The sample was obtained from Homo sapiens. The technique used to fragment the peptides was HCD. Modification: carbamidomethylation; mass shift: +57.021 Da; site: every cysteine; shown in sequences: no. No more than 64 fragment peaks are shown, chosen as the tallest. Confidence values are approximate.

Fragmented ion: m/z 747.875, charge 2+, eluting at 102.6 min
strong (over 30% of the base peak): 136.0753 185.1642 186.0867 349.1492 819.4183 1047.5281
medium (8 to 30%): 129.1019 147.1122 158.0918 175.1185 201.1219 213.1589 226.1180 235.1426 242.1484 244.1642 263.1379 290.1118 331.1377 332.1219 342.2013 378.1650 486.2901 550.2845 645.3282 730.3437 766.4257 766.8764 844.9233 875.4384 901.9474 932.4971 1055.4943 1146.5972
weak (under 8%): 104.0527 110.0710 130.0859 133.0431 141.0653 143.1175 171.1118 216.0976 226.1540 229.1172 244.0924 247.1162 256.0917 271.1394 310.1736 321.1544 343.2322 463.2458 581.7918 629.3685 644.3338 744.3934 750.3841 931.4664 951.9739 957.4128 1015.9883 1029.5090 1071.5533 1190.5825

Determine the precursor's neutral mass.
Computed: 1493.735 Da. Method: (m/z − 1.00728) × 2.

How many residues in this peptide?
Number of residues: 15.

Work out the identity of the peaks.
y1 = 147.1122, y5 = 463.2458, y6 = 550.2845, y9 = 819.4183, y10 = 932.4971, y11 = 1047.5281, y12 = 1146.5972, b2 = 186.0867, b3 = 349.1492, y1-H2O = 129.1019, y1-NH3 = 130.0859, y2-NH3 = 201.1219, y11-H2O = 1029.5090, b3-H2O = 331.1377, b3-NH3 = 332.1219, b7-NH3 = 730.3437, a2 = 158.0918, a3 = 321.1544, internal DL = 229.1172, internal YV-CO = 235.1426, internal YV = 263.1379, internal YVD = 378.1650, immonium Y = 136.0753

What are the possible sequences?
NAYVDLAPTSGTSAK
Certainty: near certain

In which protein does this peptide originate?
Peroxisomal multifunctional enzyme type 2 (HSD17B4, P51659), residues 600 to 614.

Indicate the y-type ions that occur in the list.
y1, y5, y6, y9, y10, y11 and y12.

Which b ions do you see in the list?
b2 and b3.